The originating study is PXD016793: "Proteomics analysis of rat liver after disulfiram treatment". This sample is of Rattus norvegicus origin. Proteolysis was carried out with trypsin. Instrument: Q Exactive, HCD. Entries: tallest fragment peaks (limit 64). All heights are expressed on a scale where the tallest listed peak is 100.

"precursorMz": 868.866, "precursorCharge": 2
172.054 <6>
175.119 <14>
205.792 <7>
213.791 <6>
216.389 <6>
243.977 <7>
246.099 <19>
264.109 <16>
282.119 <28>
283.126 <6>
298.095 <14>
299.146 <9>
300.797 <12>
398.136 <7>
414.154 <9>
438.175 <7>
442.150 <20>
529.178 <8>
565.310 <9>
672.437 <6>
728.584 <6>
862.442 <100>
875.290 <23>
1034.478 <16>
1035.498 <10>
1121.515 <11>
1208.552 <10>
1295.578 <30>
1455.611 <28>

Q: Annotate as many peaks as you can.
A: 175.119 is y1, 264.109 is b3-H2O, 282.119 is b3, 298.095 is HC[Carbamidomethyl] internal, 414.154 is a4, 442.150 is b4, 529.178 is b5, 565.310 is y4, 862.442 is y7, 875.290 is b9, 1034.478 is y9, 1121.515 is y10, 1208.552 is y11, 1295.578 is y12, 1455.611 is y13

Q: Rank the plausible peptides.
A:
1) GSHC[Carbamidomethyl]SSSGDPAEYNLR	0.99

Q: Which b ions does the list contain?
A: b3, b4, b5 and b9.

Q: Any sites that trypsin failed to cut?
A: Count: 0.